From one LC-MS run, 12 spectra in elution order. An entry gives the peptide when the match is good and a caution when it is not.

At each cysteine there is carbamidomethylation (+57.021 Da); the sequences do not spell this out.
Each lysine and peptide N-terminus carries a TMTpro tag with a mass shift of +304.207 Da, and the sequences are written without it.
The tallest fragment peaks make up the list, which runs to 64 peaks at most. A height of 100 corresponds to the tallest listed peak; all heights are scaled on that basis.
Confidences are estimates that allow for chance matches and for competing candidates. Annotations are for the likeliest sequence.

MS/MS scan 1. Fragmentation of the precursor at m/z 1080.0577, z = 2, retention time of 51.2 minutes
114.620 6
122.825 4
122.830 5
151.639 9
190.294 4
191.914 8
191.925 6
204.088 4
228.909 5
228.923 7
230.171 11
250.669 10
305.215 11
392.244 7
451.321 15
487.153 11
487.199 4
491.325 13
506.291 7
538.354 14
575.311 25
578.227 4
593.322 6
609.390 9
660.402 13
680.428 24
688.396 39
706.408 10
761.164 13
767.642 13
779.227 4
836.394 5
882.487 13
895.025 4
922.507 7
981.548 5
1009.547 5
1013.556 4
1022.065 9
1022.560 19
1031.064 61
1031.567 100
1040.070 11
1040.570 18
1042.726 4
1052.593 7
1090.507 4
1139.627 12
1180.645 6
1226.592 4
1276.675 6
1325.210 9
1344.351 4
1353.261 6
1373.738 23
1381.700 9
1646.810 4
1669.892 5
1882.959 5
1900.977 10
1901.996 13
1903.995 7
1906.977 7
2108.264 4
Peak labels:
305.22  tag ion
392.24  b1
451.32  y1
506.29  b2
538.35  y2
575.31  b3-H2O
593.32  b3
609.39  y3
680.43  y4
688.40  b4-H2O
706.41  b4
882.49  y6
922.51  b6-H2O
981.55  y7
1009.55  b7-H3PO4
1031.06  parent-H3PO4 2+
1031.57  parent-H3PO4 2+ iso1
1052.59  y8
1381.70  b11-H3PO4
1669.89  y14-H3PO4
Top hit: SNSLPHS[Phospho]AVSN[Deamidated]AASK, probability 0.90
Formula: C76[13C]14H150N21[15N]4O33P | Share of listed intensity explained: 52%

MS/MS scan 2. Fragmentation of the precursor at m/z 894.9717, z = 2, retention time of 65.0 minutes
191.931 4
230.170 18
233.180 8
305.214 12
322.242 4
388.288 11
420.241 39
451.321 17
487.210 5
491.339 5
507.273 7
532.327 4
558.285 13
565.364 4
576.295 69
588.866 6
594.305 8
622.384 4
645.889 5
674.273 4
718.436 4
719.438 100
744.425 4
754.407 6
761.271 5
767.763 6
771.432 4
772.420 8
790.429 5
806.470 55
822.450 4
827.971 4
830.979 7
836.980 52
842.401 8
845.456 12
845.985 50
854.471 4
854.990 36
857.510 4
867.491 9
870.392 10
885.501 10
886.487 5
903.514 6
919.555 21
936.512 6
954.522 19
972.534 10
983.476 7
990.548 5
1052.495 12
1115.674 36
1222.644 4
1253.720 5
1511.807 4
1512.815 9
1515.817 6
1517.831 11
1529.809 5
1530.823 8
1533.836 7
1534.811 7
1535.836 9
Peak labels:
305.21  tag ion
420.24  b1
451.32  y1
507.27  b2
565.36  y2
576.30  b3-H3PO4
622.38  y3
674.27  b3
719.44  y4
772.42  b5-H3PO4
806.47  y5
842.40  a5
845.99  parent-H3PO4 2+
870.39  b5
885.50  b6-H3PO4
919.56  y6
972.53  b7-H3PO4
983.48  b6
1052.50  b7-H2O
1115.67  y8
Top hit: DSS[Phospho]PVLSPGNK, probability 0.99
Formula: C62[13C]14H128N15[15N]4O27P | Share of listed intensity explained: 56%

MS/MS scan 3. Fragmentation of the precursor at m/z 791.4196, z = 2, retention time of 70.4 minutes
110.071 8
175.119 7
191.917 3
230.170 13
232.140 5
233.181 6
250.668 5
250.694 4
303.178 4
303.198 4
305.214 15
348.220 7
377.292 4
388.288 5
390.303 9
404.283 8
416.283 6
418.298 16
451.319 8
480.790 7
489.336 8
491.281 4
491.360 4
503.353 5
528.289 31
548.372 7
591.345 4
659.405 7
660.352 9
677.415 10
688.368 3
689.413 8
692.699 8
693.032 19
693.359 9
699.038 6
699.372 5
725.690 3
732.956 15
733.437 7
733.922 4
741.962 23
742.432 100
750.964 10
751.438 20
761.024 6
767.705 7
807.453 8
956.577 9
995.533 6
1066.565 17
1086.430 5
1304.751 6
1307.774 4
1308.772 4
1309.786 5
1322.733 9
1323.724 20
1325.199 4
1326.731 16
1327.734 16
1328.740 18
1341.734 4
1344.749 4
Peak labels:
175.12  y1
232.14  y2
303.18  y3
305.21  tag ion
390.30  a1
418.30  b1
489.34  b2
528.29  y5
548.37  a3
659.41  b4-H2O
677.42  b4
742.43  parent-H3PO4 2+
807.45  y8-H3PO4
956.58  b7-H3PO4
995.53  y10-H3PO4
1066.57  y11-H3PO4
Top hit: IASTPLS[Phospho]PQAGR, probability 0.99
Formula: C59[13C]7H114N17[15N]2O23P | Share of listed intensity explained: 41%

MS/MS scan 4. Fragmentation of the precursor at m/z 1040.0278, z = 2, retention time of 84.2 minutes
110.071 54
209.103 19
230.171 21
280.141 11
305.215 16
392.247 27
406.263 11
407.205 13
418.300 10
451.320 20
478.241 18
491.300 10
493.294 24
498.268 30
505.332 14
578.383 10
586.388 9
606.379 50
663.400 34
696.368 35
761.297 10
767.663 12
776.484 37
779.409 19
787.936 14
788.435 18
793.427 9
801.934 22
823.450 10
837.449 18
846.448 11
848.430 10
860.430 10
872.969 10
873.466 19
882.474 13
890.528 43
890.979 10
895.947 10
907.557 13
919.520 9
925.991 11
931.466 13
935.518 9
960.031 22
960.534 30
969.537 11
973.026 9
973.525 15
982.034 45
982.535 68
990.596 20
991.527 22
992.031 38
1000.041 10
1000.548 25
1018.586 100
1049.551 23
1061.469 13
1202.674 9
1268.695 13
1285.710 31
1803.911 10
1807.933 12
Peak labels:
110.07  Imm-H
280.14  int. HAA
305.22  tag ion
392.25  b1
407.21  int. PTHA
478.24  int. PTHAA
493.29  b2
498.27  y5
578.38  a3
606.38  b3
663.40  b4
696.37  y7
776.48  b5
779.41  y8-H3PO4
846.45  b14-H3PO4 2+
890.53  b6
990.60  a7
1018.59  b7
1061.47  y10
1202.67  b9
1285.71  b10-H3PO4
Top hit: STIGLNQPST[Phospho]PTHAASI, probability 0.98
Formula: C80[13C]7H145N22[15N]2O32P | Share of listed intensity explained: 46%

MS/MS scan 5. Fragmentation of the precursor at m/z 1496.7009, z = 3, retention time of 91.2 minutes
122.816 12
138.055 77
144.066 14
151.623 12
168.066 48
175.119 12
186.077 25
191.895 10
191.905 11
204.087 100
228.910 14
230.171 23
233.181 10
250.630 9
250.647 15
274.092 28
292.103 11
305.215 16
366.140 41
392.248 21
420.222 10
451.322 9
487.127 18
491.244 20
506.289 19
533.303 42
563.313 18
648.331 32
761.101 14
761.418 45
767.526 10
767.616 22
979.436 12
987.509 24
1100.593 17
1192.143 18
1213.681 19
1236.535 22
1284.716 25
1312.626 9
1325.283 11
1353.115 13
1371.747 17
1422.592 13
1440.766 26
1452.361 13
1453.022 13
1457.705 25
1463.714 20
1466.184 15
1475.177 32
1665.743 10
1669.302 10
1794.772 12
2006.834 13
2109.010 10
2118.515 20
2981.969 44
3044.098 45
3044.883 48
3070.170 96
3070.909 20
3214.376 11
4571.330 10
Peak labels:
175.12  y1
305.22  tag ion
392.25  b1
420.22  y4
506.29  b2
533.30  y5
563.31  b3
648.33  y6
761.42  b5
979.44  y9
987.51  b7
1100.59  b8
1192.14  b18-H3PO4 2+
1213.68  b9
1236.54  y11
1284.72  b10
1371.75  b11
1422.59  y13
1440.77  b12-H2O
1463.71  parent-H3PO4 3+
1466.18  y25-H3PO4 2+
1665.74  y16
1794.77  y17
2006.83  y19
Top hit: SNGPTPELLASSPPDNKS[Phospho]PDEATAADQESEDDLSASR at M+1, probability 0.50 / SNGPTPELLASS[Phospho]PPDNKSPDEATAADQESEDDLSASR at M+1, probability 0.50

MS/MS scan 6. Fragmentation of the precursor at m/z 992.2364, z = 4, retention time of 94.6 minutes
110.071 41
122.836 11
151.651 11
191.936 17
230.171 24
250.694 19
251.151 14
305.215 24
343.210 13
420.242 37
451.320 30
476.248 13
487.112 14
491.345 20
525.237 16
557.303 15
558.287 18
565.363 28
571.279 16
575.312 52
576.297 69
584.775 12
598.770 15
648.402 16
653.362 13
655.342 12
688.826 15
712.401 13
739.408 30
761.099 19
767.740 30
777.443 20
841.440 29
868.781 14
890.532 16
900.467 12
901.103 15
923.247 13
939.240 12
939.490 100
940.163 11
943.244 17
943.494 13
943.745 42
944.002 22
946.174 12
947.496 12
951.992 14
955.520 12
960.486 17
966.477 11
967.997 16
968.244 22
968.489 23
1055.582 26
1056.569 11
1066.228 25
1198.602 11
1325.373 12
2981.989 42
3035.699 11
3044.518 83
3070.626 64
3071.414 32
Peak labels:
110.07  Imm-H
305.22  tag ion
451.32  y1
565.36  y2
575.31  b3-H3PO4
648.40  y3-CH4SO
653.36  y8 2+
712.40  y3
777.44  y4-CH4SO
841.44  y4
890.53  y5-CH4SO
1055.58  y6
Top hit: NSS[Phospho]PPPS[Phospho]PNKNNNAVDSGIHLTIEM[Oxidation]NK at M+2, probability 0.55 / NSSPPPS[Phospho]PNKNNNAVDS[Phospho]GIHLTIEM[Oxidation]NK at M+2, probability 0.10 / NSS[Phospho]PPPSPNKNNNAVDS[Phospho]GIHLTIEM[Oxidation]NK at M+2, probability 0.10 / NS[Phospho]SPPPS[Phospho]PNKNNNAVDSGIHLTIEM[Oxidation]NK at M+2, probability 0.10

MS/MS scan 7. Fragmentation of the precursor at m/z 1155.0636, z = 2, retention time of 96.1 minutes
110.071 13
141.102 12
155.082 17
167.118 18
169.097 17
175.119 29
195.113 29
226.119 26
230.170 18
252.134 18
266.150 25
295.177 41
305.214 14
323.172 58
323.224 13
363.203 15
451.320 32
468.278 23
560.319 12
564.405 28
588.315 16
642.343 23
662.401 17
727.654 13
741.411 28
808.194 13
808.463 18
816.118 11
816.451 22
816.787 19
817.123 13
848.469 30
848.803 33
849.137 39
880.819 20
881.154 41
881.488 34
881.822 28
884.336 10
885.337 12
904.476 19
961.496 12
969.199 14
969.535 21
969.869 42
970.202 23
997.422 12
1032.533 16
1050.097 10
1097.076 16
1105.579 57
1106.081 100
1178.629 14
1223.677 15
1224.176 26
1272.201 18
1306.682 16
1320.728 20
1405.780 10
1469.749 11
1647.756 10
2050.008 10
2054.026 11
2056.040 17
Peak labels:
305.21  tag ion
451.32  y1
468.28  b1
564.41  y2
642.34  b3
662.40  y3-NH3
741.41  b4
904.48  b5
961.50  b6
1032.53  b7
1105.58  parent-H3PO4 2+
1106.08  parent-H3PO4 2+ iso1
1178.63  y8-H3PO4
1306.68  y10-H3PO4
1469.75  y11-H3PO4
Top hit: YSSVYGASVS[Phospho]DEDLK at M+1, probability 0.55 / YSSVYGAS[Phospho]VSDEDLK at M+1, probability 0.40

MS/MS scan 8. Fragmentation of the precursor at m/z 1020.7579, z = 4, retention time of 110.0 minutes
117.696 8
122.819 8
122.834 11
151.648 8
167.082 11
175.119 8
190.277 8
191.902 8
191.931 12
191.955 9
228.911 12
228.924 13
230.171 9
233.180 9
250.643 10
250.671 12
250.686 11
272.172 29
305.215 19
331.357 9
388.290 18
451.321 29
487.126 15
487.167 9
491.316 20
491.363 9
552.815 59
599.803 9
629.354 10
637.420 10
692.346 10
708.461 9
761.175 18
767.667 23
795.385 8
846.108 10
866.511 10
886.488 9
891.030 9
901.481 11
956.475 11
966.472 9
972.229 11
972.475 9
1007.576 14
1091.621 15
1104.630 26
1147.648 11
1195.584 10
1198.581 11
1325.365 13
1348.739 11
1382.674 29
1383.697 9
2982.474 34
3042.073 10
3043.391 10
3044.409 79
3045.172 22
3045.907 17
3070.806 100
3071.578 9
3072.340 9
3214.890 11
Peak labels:
305.22  tag ion
451.32  y1
552.82  y8 2+
637.42  y3
708.46  y4
891.03  y11 2+
966.47  b6
1007.58  y7
1104.63  y8
1147.65  y16 2+
1195.58  b8
1348.74  y10
Top hit: TQSESETQES[Phospho]LT[Phospho]PSEVTKPFPPSDASVK at M+1, probability 0.60 / TQSESET[Phospho]QESLT[Phospho]PSEVTKPFPPSDASVK at M+1, probability 0.05

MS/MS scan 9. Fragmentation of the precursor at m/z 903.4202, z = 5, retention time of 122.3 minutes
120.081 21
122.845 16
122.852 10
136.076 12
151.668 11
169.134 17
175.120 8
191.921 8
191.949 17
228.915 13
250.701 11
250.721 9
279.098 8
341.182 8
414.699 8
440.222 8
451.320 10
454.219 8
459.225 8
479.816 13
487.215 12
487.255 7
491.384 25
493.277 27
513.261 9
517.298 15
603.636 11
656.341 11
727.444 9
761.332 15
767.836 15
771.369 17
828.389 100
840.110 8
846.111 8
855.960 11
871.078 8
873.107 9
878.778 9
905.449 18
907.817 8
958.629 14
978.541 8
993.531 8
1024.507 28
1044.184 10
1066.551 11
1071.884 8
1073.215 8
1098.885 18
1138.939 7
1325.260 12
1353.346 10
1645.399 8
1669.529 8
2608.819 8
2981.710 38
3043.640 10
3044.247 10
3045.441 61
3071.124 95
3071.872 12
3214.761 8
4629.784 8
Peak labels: none
Top hit: unknown

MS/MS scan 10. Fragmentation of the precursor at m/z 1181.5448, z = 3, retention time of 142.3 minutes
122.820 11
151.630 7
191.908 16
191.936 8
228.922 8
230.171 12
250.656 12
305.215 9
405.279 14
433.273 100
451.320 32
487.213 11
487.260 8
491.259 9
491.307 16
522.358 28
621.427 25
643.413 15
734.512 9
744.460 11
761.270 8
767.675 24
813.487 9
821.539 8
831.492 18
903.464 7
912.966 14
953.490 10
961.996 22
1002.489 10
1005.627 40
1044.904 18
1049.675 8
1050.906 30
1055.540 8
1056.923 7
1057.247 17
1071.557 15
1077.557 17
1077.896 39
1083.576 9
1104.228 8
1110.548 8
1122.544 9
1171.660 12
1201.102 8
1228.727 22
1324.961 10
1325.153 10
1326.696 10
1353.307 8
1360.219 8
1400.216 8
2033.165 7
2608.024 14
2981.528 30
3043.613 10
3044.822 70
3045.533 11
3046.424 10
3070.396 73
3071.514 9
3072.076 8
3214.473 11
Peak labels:
305.22  tag ion
405.28  a1
433.27  b1
451.32  y1
522.36  y2
621.43  y3
643.41  b3
734.51  y4
744.46  b4
813.49  b5-H2O
821.54  y5
831.49  b5
1005.63  y7
1050.91  b16-NH3 2+
1171.66  b9
1228.73  y10-H3PO4
1326.70  y10
Top hit: QPLTSPGSVSS[Phospho]S[Phospho]RDS[Phospho]SVPGS[Phospho]PSSIVAK, probability 0.15 / QPLTSPGSVSS[Phospho]S[Phospho]RDSS[Phospho]VPGS[Phospho]PSSIVAK, probability 0.15 / QPLTSPGSVS[Phospho]S[Phospho]SRDS[Phospho]SVPGS[Phospho]PSSIVAK, probability 0.10 / QPLTSPGSVS[Phospho]S[Phospho]SRDSS[Phospho]VPGS[Phospho]PSSIVAK, probability 0.10

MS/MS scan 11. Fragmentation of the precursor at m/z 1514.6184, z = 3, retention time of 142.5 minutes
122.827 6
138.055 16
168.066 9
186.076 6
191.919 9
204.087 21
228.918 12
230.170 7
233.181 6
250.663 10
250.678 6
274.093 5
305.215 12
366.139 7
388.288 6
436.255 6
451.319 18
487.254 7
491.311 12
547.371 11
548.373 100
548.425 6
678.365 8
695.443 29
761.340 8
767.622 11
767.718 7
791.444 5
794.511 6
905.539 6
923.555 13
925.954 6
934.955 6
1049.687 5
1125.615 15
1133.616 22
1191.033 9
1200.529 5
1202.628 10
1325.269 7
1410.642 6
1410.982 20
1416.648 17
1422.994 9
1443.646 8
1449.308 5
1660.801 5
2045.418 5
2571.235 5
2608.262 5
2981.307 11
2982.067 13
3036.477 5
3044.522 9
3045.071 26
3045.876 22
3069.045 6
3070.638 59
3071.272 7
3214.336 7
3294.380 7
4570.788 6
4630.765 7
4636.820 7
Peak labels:
305.22  tag ion
436.26  b1
451.32  y1
548.37  y2
678.37  b3
695.44  y3
791.44  b4
794.51  y4
905.54  y5-H2O
923.56  y5
925.95  y14-H2O 2+
934.96  y14 2+
1125.62  y7
1133.62  b7
1202.63  b8-H3PO4
1660.80  y12
Top hit: MQNIARDS[Phospho]ENS[Phospho]S[Phospho]EEEFFDAHEGFSDSDEVFPK, probability 0.75

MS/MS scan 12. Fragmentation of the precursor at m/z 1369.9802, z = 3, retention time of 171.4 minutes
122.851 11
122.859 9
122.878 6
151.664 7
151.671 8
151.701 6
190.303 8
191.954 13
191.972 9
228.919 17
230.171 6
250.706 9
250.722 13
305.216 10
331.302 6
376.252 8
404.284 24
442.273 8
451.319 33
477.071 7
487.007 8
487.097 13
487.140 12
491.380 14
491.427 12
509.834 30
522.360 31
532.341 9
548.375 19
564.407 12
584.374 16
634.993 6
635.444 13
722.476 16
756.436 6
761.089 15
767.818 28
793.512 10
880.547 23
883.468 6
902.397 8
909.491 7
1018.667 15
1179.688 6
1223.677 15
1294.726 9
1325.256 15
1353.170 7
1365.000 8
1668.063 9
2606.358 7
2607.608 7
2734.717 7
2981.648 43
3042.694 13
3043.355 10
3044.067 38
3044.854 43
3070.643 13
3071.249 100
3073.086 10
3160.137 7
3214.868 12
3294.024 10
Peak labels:
305.22  tag ion
442.27  b1
451.32  y1
522.36  y2
635.44  y3
722.48  y4
756.44  b4
793.51  y5
880.55  y6
1223.68  y9
1294.73  y10
Top hit: HLSNVS[Phospho]S[Phospho]TGSIDM[Oxidation]VDS[Phospho]PQLATLADEVSASLAK, probability 0.15 / HLSNVS[Phospho]STGS[Phospho]IDM[Oxidation]VDS[Phospho]PQLATLADEVSASLAK, probability 0.15 / HLSNVSS[Phospho]TGS[Phospho]IDM[Oxidation]VDS[Phospho]PQLATLADEVSASLAK, probability 0.10 / HLSNVS[Phospho]ST[Phospho]GSIDM[Oxidation]VDS[Phospho]PQLATLADEVSASLAK, probability 0.05

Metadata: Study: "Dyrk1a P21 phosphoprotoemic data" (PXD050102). The sample was obtained from Mus musculus. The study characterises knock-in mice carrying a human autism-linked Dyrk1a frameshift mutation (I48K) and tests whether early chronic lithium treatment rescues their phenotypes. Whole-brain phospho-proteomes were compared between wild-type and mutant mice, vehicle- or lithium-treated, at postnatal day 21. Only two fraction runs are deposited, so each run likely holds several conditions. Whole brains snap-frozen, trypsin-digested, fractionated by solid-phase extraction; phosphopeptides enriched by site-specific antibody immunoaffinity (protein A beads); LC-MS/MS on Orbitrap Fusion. Experimental condition: material: whole brain; time: postnatal day 21; extract: phosphopeptide immunoaffinity enrichment. The digestion used trypsin. Precursors were fragmented using HCD; instrument: Orbitrap Fusion.